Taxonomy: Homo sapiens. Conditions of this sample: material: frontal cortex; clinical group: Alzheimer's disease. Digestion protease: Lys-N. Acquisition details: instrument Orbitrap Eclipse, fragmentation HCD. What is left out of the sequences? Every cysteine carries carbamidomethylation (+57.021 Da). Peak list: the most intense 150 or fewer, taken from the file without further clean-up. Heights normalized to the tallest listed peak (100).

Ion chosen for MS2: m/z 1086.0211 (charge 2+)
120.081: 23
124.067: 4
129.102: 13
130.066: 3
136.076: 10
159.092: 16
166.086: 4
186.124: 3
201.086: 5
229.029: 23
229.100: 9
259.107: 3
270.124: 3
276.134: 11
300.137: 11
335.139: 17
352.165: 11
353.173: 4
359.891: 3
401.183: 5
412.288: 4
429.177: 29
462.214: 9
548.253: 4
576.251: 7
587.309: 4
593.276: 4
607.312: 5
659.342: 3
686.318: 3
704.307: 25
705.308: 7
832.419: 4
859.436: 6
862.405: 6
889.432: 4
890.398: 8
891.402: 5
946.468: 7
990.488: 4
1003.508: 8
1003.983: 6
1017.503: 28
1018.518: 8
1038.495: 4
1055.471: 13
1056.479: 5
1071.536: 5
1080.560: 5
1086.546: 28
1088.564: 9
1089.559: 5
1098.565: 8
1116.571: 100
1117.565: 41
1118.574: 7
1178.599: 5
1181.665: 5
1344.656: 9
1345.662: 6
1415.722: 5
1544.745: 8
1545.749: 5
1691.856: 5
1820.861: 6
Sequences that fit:
#1 KGILSCEASAVPMAEFQWF: 99%
Molecular formula: C99H147N23O28S2
Calculated monoisotopic mass: 2170.0227 Da
Error: +2.3 ppm
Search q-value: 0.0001
Protein: Opioid-binding protein/cell adhesion molecule (OPCML, Q14982)
Protein's organism: Homo sapiens
Observed mass: 2170.028 Da
Peak identities: [(120.081, "immonium F"), (159.092, "immonium W"), (166.086, "y1"), (186.124, "b2"), (201.086, "internal EA"), (229.100, "internal PM"), (276.134, "internal FQ"), (300.137, "internal PMA"), (352.165, "y2"), (412.288, "b4"), (429.177, "internal PMAE"), (462.214, "y3-H2O"), (576.251, "internal PMAEF"), (607.312, "b12²⁺"), (659.342, "b6"), (704.307, "internal PMAEFQ"), (705.308, "internal PMAEFQ iso1"), (859.436, "b8"), (946.468, "b9"), (1017.503, "b10"), (1055.471, "y8"), (1056.479, "y8 iso1"), (1098.565, "b11-H2O"), (1116.571, "b11"), (1117.565, "b11 iso1"), (1118.574, "b11 iso2"), (1344.656, "b13"), (1345.662, "b13 iso1"), (1415.722, "b14"), (1544.745, "b15"), (1545.749, "b15 iso1")]